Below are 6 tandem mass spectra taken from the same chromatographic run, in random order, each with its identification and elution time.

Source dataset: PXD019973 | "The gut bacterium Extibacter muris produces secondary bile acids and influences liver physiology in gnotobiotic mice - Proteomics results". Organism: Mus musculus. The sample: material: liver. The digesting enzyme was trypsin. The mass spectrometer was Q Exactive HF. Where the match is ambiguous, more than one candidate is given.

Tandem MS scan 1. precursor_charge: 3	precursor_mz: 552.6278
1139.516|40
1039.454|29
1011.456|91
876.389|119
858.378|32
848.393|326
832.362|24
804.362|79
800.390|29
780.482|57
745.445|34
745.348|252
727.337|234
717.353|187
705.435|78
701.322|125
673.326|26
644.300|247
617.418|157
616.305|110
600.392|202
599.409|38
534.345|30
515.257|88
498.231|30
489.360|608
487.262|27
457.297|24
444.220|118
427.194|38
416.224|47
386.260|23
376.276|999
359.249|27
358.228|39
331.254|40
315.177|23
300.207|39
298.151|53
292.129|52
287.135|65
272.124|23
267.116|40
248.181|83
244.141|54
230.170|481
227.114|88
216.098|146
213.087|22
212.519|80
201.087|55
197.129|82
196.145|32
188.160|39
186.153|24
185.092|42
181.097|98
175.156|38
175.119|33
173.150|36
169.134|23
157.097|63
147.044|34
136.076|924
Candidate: SRAEAETMYQIK(tmt) (99%)
Assignments:
m/z 136.076: immonium Y
m/z 201.087: int(AE)
m/z 227.114: b2-NH3+
m/z 230.170: intact tag
m/z 244.141: b2+
m/z 272.124: int(AEA)
m/z 292.129: int(YQ)
m/z 298.151: b3-NH3+
m/z 315.177: b3+
m/z 359.249: y1-NH3+
m/z 376.276: y1+
m/z 416.224: a4+
m/z 427.194: b4-NH3+
m/z 444.220: b4+
m/z 487.262: a5+
m/z 489.360: y2+
m/z 498.231: b5-NH3+
m/z 515.257: b5+
m/z 599.409: y3-H2O+
m/z 600.392: y3-NH3+
m/z 616.305: a6+
m/z 617.418: y3+
m/z 644.300: b6+
m/z 717.353: a7+
m/z 727.337: b7-H2O+
m/z 745.348: b7+
m/z 780.482: y4+
m/z 848.393: a8+
m/z 858.378: b8-H2O+
m/z 876.389: b8+
m/z 1011.456: a9+
m/z 1039.454: b9+
tR = 43.5 min

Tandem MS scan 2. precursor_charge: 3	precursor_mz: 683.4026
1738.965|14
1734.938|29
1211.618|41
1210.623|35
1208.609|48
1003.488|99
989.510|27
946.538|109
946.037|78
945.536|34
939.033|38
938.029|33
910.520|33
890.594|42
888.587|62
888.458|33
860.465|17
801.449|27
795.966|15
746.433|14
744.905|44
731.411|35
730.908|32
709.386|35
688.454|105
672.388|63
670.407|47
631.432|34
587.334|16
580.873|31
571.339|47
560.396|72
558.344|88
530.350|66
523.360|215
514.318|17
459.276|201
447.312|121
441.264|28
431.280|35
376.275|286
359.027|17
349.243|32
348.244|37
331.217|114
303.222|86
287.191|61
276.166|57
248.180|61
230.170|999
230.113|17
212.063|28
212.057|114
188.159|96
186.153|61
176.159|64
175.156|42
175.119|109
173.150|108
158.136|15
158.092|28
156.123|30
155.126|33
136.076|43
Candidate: (tmt)-TQVNSEDK(tmt)GALAK(tmt) (99%)
Assignments:
m/z 230.170: intact tag
m/z 303.222: a1+
m/z 331.217: b1+
m/z 376.275: y1+
m/z 431.280: a2+
m/z 441.264: b2-H2O+
m/z 447.312: y2+
m/z 459.276: b2+
m/z 523.360: y6++
m/z 530.350: a3+
m/z 558.344: b3+
m/z 560.396: y3+
m/z 580.873: y7++
m/z 631.432: y4+
m/z 672.388: b4+
m/z 688.454: y5+
m/z 709.386: b9++
m/z 744.905: b10++
m/z 801.449: b11++
m/z 860.465: a6+
m/z 888.458: b6+
m/z 1003.488: b7+
tR = 45.1 min

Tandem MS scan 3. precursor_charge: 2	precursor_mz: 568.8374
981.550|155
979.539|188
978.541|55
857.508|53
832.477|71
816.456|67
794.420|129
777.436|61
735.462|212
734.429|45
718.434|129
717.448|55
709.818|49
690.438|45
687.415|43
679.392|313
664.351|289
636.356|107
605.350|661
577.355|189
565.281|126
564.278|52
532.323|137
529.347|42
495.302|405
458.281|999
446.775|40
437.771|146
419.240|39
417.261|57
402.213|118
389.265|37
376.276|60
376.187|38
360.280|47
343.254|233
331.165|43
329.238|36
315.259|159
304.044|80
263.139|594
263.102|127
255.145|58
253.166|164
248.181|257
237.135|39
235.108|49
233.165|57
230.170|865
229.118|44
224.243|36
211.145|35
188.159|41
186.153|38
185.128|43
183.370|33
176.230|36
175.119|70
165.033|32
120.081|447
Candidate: (tmt)-LDFLRPF (95%)
Assignments:
m/z 120.081: immonium F
m/z 230.170: intact tag
m/z 235.108: int(DF-CO)
m/z 263.102: int(DF)
m/z 263.139: y2+
m/z 315.259: a1+
m/z 343.254: b1+
m/z 376.187: int(DFL)
m/z 402.213: y3-NH3+
m/z 417.261: int(FLR)
m/z 419.240: y3+
m/z 437.771: b5++
m/z 458.281: b2+
m/z 532.323: y4+
m/z 577.355: a3+
m/z 605.350: b3+
m/z 679.392: y5+
m/z 690.438: a4+
m/z 718.434: b4+
m/z 794.420: y6+
m/z 857.508: b5-NH3+
tR = 99.3 min

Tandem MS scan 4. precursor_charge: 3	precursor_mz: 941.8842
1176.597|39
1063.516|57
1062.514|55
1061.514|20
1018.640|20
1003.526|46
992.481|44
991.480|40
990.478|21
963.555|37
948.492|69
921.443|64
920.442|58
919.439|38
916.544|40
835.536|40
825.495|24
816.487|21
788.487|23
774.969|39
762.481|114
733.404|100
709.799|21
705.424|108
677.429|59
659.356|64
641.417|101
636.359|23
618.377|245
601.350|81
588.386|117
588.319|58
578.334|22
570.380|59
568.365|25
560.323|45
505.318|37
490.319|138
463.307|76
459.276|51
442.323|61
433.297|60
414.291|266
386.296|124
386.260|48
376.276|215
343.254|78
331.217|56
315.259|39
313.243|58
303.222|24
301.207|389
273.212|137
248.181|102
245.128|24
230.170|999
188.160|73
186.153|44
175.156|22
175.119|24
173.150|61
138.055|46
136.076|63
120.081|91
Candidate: (tmt)-ALPGHLK(tmt)PFETLLSQN(deam)QGGK(tmt) (99%)
Assignments:
m/z 120.081: immonium F
m/z 230.170: intact tag
m/z 245.128: int(PF)
m/z 273.212: a1+
m/z 301.207: b1+
m/z 376.276: y1+
m/z 386.296: a2+
m/z 414.291: b2+
m/z 433.297: y2+
m/z 490.319: y3+
m/z 568.365: b4+
m/z 588.386: b7++
m/z 601.350: y4-NH3+
m/z 618.377: y4+
m/z 677.429: a5+
m/z 705.424: b5+
m/z 733.404: y5+
m/z 762.481: int(PGHLK(tmt))
m/z 774.969: b10++
m/z 816.487: b11-H2O++
m/z 825.495: b11++
m/z 948.492: y7+
tR = 79.9 min

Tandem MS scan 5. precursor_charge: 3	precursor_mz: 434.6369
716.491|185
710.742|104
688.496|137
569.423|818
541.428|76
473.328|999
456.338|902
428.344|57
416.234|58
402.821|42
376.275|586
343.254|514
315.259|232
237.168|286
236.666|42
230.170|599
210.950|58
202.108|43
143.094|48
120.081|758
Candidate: (tmt)-ILLFLPK(tmt) (99%)
Assignments:
m/z 120.081: immonium F
m/z 230.170: intact tag
m/z 237.168: y2++
m/z 315.259: a1+
m/z 343.254: b1+
m/z 376.275: y1+
m/z 428.344: a2+
m/z 456.338: b2+
m/z 473.328: y2+
m/z 541.428: a3+
m/z 569.423: b3+
m/z 688.496: a4+
m/z 716.491: b4+
tR = 102.0 min

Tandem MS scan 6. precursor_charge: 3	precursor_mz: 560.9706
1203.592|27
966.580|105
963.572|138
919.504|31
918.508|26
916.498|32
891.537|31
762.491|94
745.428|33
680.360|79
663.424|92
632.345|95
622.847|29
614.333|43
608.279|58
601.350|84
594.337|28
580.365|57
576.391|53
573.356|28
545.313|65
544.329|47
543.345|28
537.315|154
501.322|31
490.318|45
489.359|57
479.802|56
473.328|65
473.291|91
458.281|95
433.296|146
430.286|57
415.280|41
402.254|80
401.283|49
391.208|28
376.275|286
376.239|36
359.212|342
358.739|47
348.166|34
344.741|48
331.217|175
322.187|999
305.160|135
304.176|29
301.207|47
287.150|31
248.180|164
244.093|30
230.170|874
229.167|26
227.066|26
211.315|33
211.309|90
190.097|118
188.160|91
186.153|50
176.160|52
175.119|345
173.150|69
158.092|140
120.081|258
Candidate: (tmt)-EK(tmt)IEDNGN(deam)FR (99%)
Assignments:
m/z 120.081: immonium F
m/z 158.092: y1-NH3+
m/z 175.119: y1+
m/z 230.170: intact tag
m/z 304.176: y2-H2O+
m/z 305.160: y2-NH3+
m/z 322.187: y2+
m/z 331.217: a1+
m/z 358.739: b2++
m/z 359.212: b1+
m/z 415.280: b3++
m/z 479.802: b4++
m/z 537.315: b5++
m/z 594.337: b6++
m/z 608.279: y5+
m/z 614.333: b7-NH3++
m/z 622.847: b7++
m/z 680.360: b8++
tR = 45.1 min